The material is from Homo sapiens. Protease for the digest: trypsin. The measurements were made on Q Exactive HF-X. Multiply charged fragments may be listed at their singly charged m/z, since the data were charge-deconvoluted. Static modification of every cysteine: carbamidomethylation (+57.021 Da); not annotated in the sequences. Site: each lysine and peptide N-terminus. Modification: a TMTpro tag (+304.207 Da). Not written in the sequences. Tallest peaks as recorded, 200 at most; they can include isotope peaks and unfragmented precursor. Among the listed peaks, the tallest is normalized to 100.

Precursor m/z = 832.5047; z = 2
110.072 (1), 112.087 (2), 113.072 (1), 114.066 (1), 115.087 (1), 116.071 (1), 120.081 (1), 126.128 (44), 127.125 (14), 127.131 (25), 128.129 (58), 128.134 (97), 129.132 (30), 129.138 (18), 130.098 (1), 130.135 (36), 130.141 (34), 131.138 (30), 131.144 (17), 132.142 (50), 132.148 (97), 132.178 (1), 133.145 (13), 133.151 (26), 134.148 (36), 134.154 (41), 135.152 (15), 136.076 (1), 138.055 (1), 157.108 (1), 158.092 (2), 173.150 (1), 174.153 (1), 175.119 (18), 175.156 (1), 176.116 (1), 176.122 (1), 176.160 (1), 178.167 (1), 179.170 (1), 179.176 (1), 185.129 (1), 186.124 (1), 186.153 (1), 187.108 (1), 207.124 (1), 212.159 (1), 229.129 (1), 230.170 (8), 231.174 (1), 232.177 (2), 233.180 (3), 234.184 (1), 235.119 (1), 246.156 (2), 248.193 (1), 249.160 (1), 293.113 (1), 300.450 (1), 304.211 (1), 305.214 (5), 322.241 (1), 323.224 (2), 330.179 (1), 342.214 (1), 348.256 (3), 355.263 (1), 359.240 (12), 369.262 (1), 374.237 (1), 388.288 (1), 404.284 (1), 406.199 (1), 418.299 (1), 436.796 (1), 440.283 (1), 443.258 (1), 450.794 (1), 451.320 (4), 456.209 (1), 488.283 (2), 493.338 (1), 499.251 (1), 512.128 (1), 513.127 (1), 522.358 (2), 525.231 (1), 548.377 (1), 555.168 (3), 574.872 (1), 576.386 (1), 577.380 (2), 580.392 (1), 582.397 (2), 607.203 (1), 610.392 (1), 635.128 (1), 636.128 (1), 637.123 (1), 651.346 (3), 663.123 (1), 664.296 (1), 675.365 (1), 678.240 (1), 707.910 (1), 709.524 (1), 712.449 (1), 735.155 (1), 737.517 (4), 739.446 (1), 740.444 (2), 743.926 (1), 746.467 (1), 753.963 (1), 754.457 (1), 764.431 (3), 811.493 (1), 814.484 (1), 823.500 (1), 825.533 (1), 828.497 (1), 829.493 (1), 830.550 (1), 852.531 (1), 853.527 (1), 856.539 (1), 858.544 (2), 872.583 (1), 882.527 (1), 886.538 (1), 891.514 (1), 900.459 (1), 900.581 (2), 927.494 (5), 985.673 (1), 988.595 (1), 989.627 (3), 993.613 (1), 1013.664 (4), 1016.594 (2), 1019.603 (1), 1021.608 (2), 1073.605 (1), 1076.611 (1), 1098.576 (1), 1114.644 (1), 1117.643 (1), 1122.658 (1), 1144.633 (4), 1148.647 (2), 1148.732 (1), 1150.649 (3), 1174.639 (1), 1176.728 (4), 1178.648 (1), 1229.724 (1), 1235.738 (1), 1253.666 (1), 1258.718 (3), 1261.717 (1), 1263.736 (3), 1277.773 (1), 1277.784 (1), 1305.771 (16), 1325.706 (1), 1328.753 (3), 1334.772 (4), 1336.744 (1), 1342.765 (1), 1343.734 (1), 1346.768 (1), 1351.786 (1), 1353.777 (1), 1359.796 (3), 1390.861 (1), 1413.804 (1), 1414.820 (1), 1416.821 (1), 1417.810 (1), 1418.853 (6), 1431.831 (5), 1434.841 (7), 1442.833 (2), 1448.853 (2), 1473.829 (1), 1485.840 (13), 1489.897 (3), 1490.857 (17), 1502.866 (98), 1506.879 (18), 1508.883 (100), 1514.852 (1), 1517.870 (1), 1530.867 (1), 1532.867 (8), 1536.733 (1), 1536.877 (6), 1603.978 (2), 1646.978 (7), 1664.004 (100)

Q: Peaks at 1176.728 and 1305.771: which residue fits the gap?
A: Here the gap is 129.043, a match for glutamate (E) with its residue mass of 129.043.

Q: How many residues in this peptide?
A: 8 residues in total.

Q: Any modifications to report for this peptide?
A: None.

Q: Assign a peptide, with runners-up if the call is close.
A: KYLYEIAR, confident

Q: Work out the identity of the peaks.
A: imm R-NH3 at 112.087; tag reporter at 126.128; tag reporter at 127.125; tag reporter at 127.131; tag reporter at 128.129; tag reporter at 128.134; tag reporter at 129.132; tag reporter at 129.138; tag reporter at 130.135; tag reporter at 130.141; tag reporter at 131.138; tag reporter at 131.144; tag reporter at 132.142; tag reporter at 132.148; tag reporter at 133.145; tag reporter at 133.151; tag reporter at 134.148; tag reporter at 134.154; tag reporter at 135.152; imm Y at 136.076; y(1)-H2O at 157.108; y(1)-NH3 at 158.092; y(1) at 175.119; y(1)+i at 176.122; y(2)-NH3 at 229.129; y(2) at 246.156; whole tag at 305.214; y(3)-NH3 at 342.214; y(3) at 359.240; y(4) at 488.283; y(5) at 651.346; a(1) at 709.524; b(1) at 737.517; y(6) at 764.431; prec-H2O^2 at 823.500; a(2) at 872.583; b(2) at 900.581; y(7) at 927.494; a(3) at 985.673; b(3) at 1013.664; a(4) at 1148.732; b(4) at 1176.728; a(5) at 1277.773; b(5) at 1305.771; a(6) at 1390.861; b(6) at 1418.853; b(7) at 1489.897; prec at 1664.004